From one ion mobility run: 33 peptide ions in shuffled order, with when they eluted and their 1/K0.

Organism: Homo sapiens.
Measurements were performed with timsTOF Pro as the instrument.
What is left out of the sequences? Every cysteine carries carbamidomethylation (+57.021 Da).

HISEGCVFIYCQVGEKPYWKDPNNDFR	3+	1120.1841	35.1	1.094
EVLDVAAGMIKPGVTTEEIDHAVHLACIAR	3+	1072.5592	46.2	1.101
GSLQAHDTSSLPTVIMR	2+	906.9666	30.9	1.099
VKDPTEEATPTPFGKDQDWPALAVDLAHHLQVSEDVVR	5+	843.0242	49.3	1.026
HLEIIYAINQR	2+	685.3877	31.2	0.939
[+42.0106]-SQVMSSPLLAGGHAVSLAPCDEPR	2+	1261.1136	43.3	1.359
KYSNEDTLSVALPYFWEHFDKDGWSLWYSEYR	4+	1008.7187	55.9	1.065
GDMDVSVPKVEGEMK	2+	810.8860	28.8	1.069
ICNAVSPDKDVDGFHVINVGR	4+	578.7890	31.5	0.831
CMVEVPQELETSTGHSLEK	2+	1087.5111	32.4	1.203
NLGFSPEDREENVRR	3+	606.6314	19.1	0.824
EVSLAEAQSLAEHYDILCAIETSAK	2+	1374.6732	52.1	1.345
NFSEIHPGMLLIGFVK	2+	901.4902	48.2	1.118
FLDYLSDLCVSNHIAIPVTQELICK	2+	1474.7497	53.5	1.372
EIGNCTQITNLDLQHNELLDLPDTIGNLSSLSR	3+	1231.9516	54.1	1.126
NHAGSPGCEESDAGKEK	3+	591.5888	8.6	0.844
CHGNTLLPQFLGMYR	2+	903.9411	41.8	1.077
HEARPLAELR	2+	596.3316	14.9	0.896
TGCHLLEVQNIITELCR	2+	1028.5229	45.9	1.155
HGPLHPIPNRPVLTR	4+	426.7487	18.4	0.791
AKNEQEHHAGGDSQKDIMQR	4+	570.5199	8.9	0.825
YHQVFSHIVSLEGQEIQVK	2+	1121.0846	33.8	1.212
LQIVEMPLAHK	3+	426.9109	32.1	0.735
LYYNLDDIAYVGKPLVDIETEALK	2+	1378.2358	55.0	1.391
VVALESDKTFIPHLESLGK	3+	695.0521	37.5	0.934
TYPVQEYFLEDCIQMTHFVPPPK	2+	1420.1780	48.3	1.394
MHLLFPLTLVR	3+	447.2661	47.9	0.754
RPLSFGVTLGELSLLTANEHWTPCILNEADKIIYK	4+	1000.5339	56.3	1.158
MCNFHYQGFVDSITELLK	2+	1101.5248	52.6	1.203
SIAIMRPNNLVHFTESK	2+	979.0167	32.2	1.164
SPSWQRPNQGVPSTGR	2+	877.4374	19.1	1.040
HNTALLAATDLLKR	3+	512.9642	31.8	0.818
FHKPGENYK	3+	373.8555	10.8	0.693